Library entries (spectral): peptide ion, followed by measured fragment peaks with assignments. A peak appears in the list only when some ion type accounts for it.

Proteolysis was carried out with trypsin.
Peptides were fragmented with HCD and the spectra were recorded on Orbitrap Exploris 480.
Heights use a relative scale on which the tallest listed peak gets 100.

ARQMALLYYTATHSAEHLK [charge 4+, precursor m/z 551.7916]
110.072 <11> H immonium
129.103 <9> y1-H2O
136.076 <79> Y immonium
147.114 <13> y1
260.198 <8> y2
411.220 <9> y7++
461.742 <11> y8++
487.246 <11> b4
497.262 <15> y9++
530.289 <8> a5
538.780 <12> y10-H2O++
547.786 <42> y10++
558.285 <54> b5
620.312 <12> y11-H2O++
629.318 <58> y11++
643.375 <22> a6
671.369 <100> b6
684.371 <21> y6
701.844 <10> y12-H2O++
710.851 <51> y12++
756.463 <11> a7
767.393 <16> y13++
784.456 <43> b7
821.431 <17> y7
922.479 <18> y8
947.526 <9> b8
993.521 <11> y9
1094.561 <13> y10
Assignment confidence: almost certain

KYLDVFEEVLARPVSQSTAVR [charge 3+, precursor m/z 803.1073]
101.108 <8> a1
120.081 <8> F immonium
136.076 <12> Y immonium
175.119 <16> y1
274.154 <9> b2-H2O
292.166 <16> b2
387.236 <7> b3-H2O
392.183 <10> internal YLD
405.248 <8> b3
520.282 <9> b4
586.329 <8> y11++
619.341 <12> b5
642.872 <7> y12++
692.398 <8> y13++
692.903 <12> y13++ 13C
748.385 <7> y7
756.920 <14> y14++
797.425 <17> precursor-NH3+++
821.449 <23> y15++
821.957 <30> b14-NH3++
894.990 <48> y16++
895.490 <100> y16++ 13C
944.525 <39> y9
1058.566 <39> y19++
1140.121 <29> y20++
Assignment confidence: almost certain

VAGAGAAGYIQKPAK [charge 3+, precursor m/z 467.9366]
129.067 <34> internal AG
129.103 <71> y1-H2O
130.087 <20> y1-NH3
136.077 <37> Y immonium
143.118 <100> a2
147.114 <31> y1
171.114 <51> b2
186.089 <25> internal GAG
228.135 <22> b3
257.127 <42> internal AGAG
257.161 <20> internal QK
315.204 <66> y3
443.301 <17> y4
452.773 <20> y8++
488.283 <27> y9++
552.315 <27> y11++
552.821 <33> y11++ 13C
571.357 <36> y5
587.832 <21> y12++
616.346 <30> y13++
651.868 <17> y14++
684.448 <29> y6
904.533 <60> y8
975.571 <62> y9
1103.628 <19> y11
Assignment confidence: almost certain

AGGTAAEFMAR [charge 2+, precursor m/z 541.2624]
101.072 <5> a2
129.067 <16> b2
131.082 <8> internal GT-CO
141.067 <7> internal GT-H2O
143.082 <5> internal AA
159.077 <7> internal GT
173.093 <6> internal TA
175.120 <12> y1
186.088 <11> b3
198.088 <8> internal GGT-H2O
216.100 <6> internal GGT
246.157 <7> y2
259.141 <6> a4
269.126 <19> b4-H2O
287.137 <13> b4
340.164 <16> b5-H2O
358.174 <5> b5
377.197 <10> y3
411.201 <7> b6-H2O
439.713 <5> y8-H2O++
468.226 <9> y9-H2O++
496.738 <7> y10-H2O++
524.267 <38> y4
532.255 <6> precursor-H2O++
653.311 <55> y5
724.348 <100> y6
795.387 <76> y7
896.429 <9> y8
953.456 <12> y9
1010.483 <8> y10
Assignment confidence: almost certain

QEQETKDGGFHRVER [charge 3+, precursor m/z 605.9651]
101.072 <7> a1
175.120 <6> y1
230.115 <5> a2
240.099 <4> b2-H2O
241.082 <4> b2-NH3
258.110 <5> b2
369.141 <5> b3-NH3
479.257 <27> y8++
497.203 <2> b4-H2O
536.770 <11> y9++
599.963 <52> precursor-H2O+++
600.293 <100> precursor-NH3+++
600.821 <8> y10++
642.830 <3> y11-NH3++
651.342 <16> y11++
706.857 <3> y12-H2O++
715.864 <13> y12++
770.886 <2> y13-H2O++
771.384 <9> y13-NH3++
779.894 <18> y13++
812.877 <2> b14-NH3++
835.905 <2> y14-NH3++
842.353 <3> b7-NH3
844.419 <3> y14++
844.919 <5> y14++ 13C
Assignment confidence: almost certain